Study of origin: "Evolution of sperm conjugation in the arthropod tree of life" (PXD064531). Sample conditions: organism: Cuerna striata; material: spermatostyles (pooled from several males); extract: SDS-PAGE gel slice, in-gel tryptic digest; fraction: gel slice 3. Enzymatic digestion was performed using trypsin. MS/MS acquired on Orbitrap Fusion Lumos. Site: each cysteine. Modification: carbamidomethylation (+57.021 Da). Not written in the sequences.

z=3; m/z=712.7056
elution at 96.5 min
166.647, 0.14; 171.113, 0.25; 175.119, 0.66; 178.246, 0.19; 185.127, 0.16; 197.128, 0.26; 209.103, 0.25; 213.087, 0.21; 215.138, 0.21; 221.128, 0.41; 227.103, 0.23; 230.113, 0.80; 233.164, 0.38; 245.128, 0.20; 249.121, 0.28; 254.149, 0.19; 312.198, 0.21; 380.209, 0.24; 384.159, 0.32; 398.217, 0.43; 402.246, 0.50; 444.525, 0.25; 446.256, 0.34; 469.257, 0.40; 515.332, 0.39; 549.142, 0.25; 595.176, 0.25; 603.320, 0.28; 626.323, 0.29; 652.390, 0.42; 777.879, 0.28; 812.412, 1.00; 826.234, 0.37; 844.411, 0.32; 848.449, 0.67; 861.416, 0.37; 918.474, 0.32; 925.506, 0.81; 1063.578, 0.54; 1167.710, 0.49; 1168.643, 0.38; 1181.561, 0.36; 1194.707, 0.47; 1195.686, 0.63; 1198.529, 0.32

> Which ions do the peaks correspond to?
812.412 [y7]; 925.506 [y8]; 175.119 [y1]; 402.246 [y4]; 398.217 [b3]; 652.390 [y6]; 469.257 [b4]; 515.332 [y5]; 233.164 [a2]; 777.879 [y14++]; 380.209 [b3-H2O]

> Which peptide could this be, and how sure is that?
IFHAIGNTDELLCHLGVAR [99%]

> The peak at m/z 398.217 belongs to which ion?
Peak m/z 398.217 -> b3: the first 3 residues (IFH), charge 1+.

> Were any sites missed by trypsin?
Zero.

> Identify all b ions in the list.
b3 and b4.

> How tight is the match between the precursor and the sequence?
That is an error of +0.2 ppm, since the calculated m/z is 712.7055.